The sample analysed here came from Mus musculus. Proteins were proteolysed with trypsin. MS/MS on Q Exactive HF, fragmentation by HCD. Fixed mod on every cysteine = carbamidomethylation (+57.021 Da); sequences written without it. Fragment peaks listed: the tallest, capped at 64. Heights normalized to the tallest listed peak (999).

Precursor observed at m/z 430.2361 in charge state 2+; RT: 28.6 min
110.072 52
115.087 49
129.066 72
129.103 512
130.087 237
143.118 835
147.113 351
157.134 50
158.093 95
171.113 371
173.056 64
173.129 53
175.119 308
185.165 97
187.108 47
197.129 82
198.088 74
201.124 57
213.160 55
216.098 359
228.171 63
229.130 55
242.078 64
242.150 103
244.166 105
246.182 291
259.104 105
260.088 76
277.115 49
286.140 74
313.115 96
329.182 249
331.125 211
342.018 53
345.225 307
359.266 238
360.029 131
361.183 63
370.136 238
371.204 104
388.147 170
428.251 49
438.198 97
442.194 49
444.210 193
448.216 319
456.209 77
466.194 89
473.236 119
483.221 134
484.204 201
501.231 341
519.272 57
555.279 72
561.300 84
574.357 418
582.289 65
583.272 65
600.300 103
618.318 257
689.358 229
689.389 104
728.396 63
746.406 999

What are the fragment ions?
143.118: a2
158.093: y1-17
171.113: b2
175.119: y1
216.098: y4-17(2+)
242.150: b3
329.182: int AGIS
361.183: y3
448.216: y4
561.300: y5
618.318: y6
689.358: y7

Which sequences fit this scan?
GLAGISGER
Posterior probability: 0.99